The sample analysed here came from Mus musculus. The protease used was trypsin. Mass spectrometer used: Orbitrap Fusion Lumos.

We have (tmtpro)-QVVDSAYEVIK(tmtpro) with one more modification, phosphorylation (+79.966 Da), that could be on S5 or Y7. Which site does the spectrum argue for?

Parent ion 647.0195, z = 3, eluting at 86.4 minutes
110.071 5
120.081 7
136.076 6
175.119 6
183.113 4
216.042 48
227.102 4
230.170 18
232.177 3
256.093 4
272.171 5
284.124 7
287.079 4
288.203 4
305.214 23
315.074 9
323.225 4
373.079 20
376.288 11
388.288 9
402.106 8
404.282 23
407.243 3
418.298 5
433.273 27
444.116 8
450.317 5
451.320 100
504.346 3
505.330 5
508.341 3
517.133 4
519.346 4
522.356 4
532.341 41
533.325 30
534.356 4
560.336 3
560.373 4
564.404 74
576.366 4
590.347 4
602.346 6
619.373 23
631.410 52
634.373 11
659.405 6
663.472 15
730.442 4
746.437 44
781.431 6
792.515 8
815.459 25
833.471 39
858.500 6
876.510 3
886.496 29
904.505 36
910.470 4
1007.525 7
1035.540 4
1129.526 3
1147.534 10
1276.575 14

A fit to b(5) at 833.471, b(6) at 904.505 and y(5) at 1035.540 is obtained with Y7 and not with S5. (tmtpro)-QVVDSAY(ph)EVIK(tmtpro), with Y7 as the site.

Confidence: 99%
Fragment assignments:
y(1) 451.320
y(2) 564.404
b(3) 631.410
Y(ph) immonium 216.042
b(4) 746.437
b(2) 532.341
b(5) 833.471
b(6) 904.505
b(6)-H2O 886.496
b(1) 433.273
b(5)-H2O 815.459
cleaved tag 305.214
internal Y(ph)E 373.079
y(3) 663.472
b(8) 1276.575
b(7) 1147.534
internal AY(ph) 315.074
y(4) 792.515
internal SAY(ph) 402.106
internal AY(ph)E 444.116
Y immonium 136.076
internal DSAY(ph) 517.133
y(5) 1035.540
internal AY(ph)-CO 287.079
a(6) 876.510
a(2) 504.346
b(7)-H2O 1129.526